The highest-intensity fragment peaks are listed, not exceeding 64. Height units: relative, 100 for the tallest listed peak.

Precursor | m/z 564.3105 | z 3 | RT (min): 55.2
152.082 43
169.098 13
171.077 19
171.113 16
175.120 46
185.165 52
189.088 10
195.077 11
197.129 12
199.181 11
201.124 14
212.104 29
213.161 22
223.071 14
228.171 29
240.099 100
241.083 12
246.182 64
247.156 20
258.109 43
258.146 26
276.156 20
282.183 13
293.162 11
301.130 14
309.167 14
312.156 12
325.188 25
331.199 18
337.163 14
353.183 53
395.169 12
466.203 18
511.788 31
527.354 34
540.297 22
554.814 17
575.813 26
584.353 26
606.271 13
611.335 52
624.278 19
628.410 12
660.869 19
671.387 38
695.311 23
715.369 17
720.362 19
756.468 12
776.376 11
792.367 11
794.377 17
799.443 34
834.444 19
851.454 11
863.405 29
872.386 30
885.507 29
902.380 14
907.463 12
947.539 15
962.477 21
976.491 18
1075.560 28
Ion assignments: 246.182 y2+ +VK | 527.354 y5+ +PAI | 628.410 y6+ +T | 756.468 y7+ +Q | 885.507 y8+ +E | 511.788 y9++ +H | 540.297 y10++ +G | 575.813 y11++ +A | 611.335 y12++ +A | 660.869 y13++ +V | 258.109 b2+ +EQ | 228.171 y2-H2O+ | 240.099 b2-H2O+ | 241.083 b2-NH3+ | 353.183 b3-H2O+ | 282.183 int. PAI | 337.163 int. AAGH | 395.169 int. HEQ
First choice: EQLVAAGHEQTPAIVK
Match probability: 99%
Elemental formula: C74H123N21O24 | Monoisotopic mass: 1689.9050 Da | Precursor mass error: +2.8 ppm | Intensity explained: 38% | Observed mass: 1689.910 Da | Order taken from the database: E1-Q2, P12-I14, V15-K16

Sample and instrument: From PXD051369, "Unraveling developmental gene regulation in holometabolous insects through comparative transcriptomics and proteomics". Derived from Bombyx mori. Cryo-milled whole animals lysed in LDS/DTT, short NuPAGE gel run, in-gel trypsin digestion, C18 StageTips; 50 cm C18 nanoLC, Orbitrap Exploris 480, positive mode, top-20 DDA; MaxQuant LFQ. Experimental condition: material: whole animal; time: pupa, day 3 post-pupation; stage: pupa. Protein digestion was performed with trypsin. Precursors were fragmented using HCD; instrument: Orbitrap Exploris 480.